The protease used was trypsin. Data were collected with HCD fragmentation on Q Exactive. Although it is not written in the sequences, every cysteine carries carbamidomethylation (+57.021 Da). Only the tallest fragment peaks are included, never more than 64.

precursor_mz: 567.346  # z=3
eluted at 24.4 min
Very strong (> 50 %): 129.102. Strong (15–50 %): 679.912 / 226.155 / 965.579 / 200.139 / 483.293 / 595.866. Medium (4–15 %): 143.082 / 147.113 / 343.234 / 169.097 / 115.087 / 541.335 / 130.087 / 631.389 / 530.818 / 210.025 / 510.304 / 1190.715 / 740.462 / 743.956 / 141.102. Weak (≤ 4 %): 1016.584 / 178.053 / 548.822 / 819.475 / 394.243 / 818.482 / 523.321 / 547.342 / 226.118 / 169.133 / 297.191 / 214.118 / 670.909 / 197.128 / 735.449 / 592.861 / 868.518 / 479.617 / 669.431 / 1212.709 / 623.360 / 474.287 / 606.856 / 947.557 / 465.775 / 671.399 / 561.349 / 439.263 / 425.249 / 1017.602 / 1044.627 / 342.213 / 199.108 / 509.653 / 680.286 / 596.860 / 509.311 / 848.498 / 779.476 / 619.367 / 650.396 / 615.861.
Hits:
#1 AAAKPAPKPQAKPTPVK (0.99)
PTMs: none
Calculated monoisotopic mass: 1699.0145 Da
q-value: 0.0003
Precursor neutral mass: 1699.016 Da
Annotation: [(115.09, "a2"), (129.10, "y1-H2O"), (130.09, "y1-NH3"), (141.10, "int(PA-CO)"), (143.08, "b2"), (147.11, "y1"), (169.10, "int(PA)"), (169.13, "int(PV-CO)"), (197.13, "int(PV)"), (199.11, "int(PT)"), (200.14, "int(AK)"), (214.12, "b3"), (226.12, "int(PQ)"), (226.16, "int(KP)"), (297.19, "int(AKP)"), (342.21, "b4"), (343.23, "y3"), (394.24, "int(KPAP)"), (425.25, "int(KPQA)"), (439.26, "b5"), (474.29, "y9-H2O++"), (483.29, "y9++"), (510.30, "b6"), (523.32, "y5-H2O"), (541.34, "y5"), (547.34, "y10++"), (561.35, "precursor-H2O+++"), (595.87, "y11++"), (631.39, "y12++"), (650.40, "int(PKPQAK)"), (669.43, "y6"), (670.91, "y13-H2O++"), (671.40, "y13-NH3++"), (679.91, "y13++"), (735.45, "b8"), (740.46, "y7"), (743.96, "y14++"), (779.48, "y15++"), (868.52, "y8"), (947.56, "y9-H2O"), (965.58, "y9"), (1190.72, "y11")]